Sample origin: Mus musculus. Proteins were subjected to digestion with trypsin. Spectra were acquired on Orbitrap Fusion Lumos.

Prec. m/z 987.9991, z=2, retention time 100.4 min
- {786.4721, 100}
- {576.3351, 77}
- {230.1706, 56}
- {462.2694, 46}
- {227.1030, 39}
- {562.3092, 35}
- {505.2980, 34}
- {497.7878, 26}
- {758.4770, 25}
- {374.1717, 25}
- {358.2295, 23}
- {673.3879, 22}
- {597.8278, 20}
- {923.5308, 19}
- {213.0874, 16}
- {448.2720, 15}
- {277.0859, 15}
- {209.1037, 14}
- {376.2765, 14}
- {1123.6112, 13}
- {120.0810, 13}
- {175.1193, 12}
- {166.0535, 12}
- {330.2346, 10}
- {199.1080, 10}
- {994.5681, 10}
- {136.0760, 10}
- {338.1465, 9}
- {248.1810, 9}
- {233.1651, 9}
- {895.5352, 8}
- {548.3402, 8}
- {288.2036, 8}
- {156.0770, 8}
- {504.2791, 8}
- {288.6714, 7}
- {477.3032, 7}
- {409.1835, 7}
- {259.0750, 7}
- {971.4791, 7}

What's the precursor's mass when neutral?
Subtract 1.00728 from the m/z and multiply the result by 2: 1973.984 Da.

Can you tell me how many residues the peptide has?
15 amino acid residues.

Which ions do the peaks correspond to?
| m/z | ion |
|---|---|
| 166.05 | y1 |
| 358.23 | b1 |
| 505.30 | b2 |
| 576.34 | b3 |
| 673.39 | b4 |
| 786.47 | b5 |
| 923.53 | b6 |
| 994.57 | b7 |
| 497.79 | b7++ |
| 1123.61 | b8 |
| 562.31 | b8++ |
| 597.83 | b9++ |
| 277.09 | y2-H2O |
| 330.23 | a1 |
| 477.30 | a2 |
| 548.34 | a3 |
| 758.48 | a5 |
| 895.54 | a6 |
| 199.11 | PE-CO internal |
| 209.10 | HA internal |
| 227.10 | PE internal |
| 338.15 | HAE internal |
| 374.17 | PEF internal |
| 409.18 | HAEA internal |
| 120.08 | Imm-F |
| 230.17 | whole tag |

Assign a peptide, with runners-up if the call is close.
[TMT6plex]-QFAPIHAEAPEFIEM[Oxidation] 98%

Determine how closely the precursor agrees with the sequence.
The calculated m/z is 987.9953, so the error is +3.9 ppm.